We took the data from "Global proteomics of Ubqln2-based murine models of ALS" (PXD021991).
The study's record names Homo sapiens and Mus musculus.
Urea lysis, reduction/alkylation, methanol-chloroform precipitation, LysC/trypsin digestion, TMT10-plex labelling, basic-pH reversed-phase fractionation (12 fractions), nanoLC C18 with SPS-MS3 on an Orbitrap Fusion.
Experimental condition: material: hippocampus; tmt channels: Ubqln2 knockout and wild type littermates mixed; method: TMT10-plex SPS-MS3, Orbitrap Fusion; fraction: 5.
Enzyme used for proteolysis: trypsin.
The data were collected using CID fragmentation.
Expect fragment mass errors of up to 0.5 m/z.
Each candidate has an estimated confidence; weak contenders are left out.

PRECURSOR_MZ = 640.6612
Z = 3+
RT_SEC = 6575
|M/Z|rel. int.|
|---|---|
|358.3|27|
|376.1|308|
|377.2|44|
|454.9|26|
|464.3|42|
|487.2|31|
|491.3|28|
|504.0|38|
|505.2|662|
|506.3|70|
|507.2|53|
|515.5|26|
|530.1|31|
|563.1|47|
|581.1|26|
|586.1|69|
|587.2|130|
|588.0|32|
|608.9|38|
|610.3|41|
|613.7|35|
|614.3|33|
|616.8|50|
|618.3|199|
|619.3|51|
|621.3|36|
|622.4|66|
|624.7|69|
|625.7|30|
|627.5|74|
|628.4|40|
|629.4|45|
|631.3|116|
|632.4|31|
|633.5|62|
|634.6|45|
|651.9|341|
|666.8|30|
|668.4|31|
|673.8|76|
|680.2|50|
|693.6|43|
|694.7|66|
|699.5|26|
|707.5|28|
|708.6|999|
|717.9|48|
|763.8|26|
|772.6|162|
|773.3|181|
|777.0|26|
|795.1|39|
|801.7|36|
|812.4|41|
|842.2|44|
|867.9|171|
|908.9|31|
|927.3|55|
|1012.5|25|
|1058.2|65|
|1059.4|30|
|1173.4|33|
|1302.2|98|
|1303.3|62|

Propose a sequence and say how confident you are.
(tmt)-QLDPEDMDEIEK(tmt), probability 99%

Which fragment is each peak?
376.1 y1; 377.2 y1 iso1; 487.2 y2-H2O; 505.2 y2; 506.3 y2 iso1; 586.1 b3; 587.2 b8 2+; 618.3 y3; 651.9 b9 2+; 708.6 b10 2+; 772.6 b11 2+; 812.4 b5; 927.3 b6; 1173.4 b8

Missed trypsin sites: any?
No.

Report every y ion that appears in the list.
y1, y2 and y3.

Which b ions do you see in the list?
b3, b5, b6, b8, b9, b10 and b11.